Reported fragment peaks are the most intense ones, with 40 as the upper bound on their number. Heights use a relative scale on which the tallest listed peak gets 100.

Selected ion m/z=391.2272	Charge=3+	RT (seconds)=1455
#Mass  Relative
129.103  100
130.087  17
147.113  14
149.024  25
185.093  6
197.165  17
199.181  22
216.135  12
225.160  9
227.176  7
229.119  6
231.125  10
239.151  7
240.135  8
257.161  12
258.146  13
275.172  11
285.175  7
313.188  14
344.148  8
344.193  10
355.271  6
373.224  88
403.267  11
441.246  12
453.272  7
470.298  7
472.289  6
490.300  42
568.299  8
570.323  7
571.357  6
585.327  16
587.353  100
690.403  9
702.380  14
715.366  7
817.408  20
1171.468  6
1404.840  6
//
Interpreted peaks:
- y1, 147.113
- y2, 275.172
- y3, 403.267
- y4, 490.300
- y5, 587.353
- y6, 702.380
- y7, 817.408
- b3, 355.271
- b4, 470.298
- b5, 585.327
- y1-H2O, 129.103
- y1-NH3, 130.087
- y2-H2O, 257.161
- y2-NH3, 258.146
- y4-H2O, 472.289
- y5-NH3, 570.323
- y5-H2O^2, 285.175
- b2-NH3, 225.160
- b4-NH3, 453.272
- b5-NH3, 568.299
- int. PS, 185.093
- int. LL-CO, 199.181
- int. SK, 216.135
- int. LL, 227.176
- int. LD, 229.119
- int. PSK, 313.188
- int. LDD, 344.148
- int. SKQ, 344.193
- int. PSKQ, 441.246
Candidates, best first:
1. KLLDDPSKQK	0.99
Precursor error: -0.9 ppm
Cleavages seen: 7 of 9
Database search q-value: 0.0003

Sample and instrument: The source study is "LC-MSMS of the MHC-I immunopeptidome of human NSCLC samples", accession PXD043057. The sample was taken from Homo sapiens. Recorded for this sample: material: lung tumor tissue; clinical group: non-small cell lung carcinoma; extract: MHC class I immunoprecipitation (W6/32), eluted peptides. Sample preparation did not include digestion with a protease. Tandem mass spectra were obtained on orbitrap.